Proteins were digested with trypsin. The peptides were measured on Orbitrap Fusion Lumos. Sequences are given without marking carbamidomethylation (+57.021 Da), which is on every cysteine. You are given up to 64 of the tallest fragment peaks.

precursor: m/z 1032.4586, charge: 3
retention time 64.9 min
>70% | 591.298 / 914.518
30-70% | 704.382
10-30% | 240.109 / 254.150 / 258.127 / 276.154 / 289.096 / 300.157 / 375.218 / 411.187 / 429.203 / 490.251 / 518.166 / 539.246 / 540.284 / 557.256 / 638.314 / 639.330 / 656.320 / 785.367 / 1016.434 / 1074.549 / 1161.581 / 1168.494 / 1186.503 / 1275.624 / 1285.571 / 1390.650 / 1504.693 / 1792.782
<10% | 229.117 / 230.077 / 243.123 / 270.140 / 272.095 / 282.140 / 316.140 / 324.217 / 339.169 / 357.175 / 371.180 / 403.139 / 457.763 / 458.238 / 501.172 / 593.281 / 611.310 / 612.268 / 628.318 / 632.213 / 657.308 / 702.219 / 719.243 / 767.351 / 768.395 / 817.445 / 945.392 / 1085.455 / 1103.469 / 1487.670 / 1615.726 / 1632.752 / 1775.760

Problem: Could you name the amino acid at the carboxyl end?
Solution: Lysine, i.e. K.

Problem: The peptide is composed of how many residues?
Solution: Peptide length = 27 residues.

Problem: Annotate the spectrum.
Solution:
ion	m/z
y(2)	276.154
y(4)	490.251
y(5)	591.298
y(6)	704.382
y(8)	914.518
y(8)++	457.763
y(9)	1074.549
y(10)	1161.581
y(11)	1275.624
y(11)++	638.314
y(12)	1390.650
y(13)	1504.693
y(14)	1632.752
y(15)	1792.782
b(3)	300.157
b(5)	557.256
b(6)	656.320
b(7)	785.367
b(8)	945.392
b(9)	1016.434
b(10)	1103.469
y(13)-NH3	1487.670
y(14)-NH3	1615.726
y(15)-NH3	1775.760
b(4)-H2O	411.187
b(5)-H2O	539.246
b(7)-H2O	767.351
b(10)-H2O	1085.455
b(11)-H2O	1186.503
b(12)-H2O	1285.571
int. VE	229.117
int. ND	230.077
int. CQ	289.096
int. EQV	357.175
int. CQN	403.139
int. CQND	518.166

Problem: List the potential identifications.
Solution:
1. EGIEQVECASTVCQNDNSCPIITDVEK: firm, 99%

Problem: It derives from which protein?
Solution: Galactose/N-acetyl-D-galactosamine lectin heavy subunit 1 (hgl1, P32022), residues 1017 to 1043 (not unique: other genes encoding it, 2).

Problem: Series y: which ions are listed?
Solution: y2, y4, y5, y6, y8, y9, y10, y11, y12, y13, y14 and y15.

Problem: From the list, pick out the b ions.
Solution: b3, b5, b6, b7, b8, b9 and b10.